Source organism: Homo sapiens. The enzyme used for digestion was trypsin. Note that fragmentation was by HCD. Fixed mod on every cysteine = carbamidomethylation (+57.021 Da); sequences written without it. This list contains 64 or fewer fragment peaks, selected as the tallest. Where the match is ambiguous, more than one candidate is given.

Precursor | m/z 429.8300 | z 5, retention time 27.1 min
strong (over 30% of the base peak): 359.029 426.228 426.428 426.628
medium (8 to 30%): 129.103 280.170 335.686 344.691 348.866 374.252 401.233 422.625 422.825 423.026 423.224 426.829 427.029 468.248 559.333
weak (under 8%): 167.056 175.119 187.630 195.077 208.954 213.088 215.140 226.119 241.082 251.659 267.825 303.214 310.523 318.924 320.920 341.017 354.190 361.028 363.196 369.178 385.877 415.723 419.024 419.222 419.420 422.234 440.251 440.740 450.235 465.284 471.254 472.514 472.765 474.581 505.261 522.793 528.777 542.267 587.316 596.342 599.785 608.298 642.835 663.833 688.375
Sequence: EEKVKETQEDKLEGGAAKR
Reliability: confident, 99%
PTMs: none; Formula: C89H153N27O34; Monoisotopic mass: 2144.1073 Da; Explained intensity: 70%; Bond coverage: 11 of 18; Protein's organism: Homo sapiens; Observed mass: 2144.114 Da; Residues the ladder does not order: E1-E6, T7-Q8, G15-A16
Labelled peaks:
175.12  y1
187.63  y3^2
241.08  b2-H2O
251.66  y5^2
267.83  y8^3
280.17  y6^2
303.21  y2
310.52  y9^3
335.69  y7-H2O^2
344.69  y7^2
348.87  y10^3
363.20  b6-H2O^2
369.18  b3-H2O
374.25  y3
401.23  y8^2
426.23  prec-H2O^5
426.43  prec-NH3^5
426.63  prec-NH3^5 M+1
426.83  prec-NH3^5 M+2
427.03  prec-NH3^5 M+3
465.28  y9^2
468.25  y13^3
522.79  y10^2
542.27  b9-H2O^2
559.33  y6
587.32  y11^2
596.34  b5-H2O
599.79  b10-H2O^2
642.84  y12-NH3^2
663.83  b11-H2O^2
688.38  y7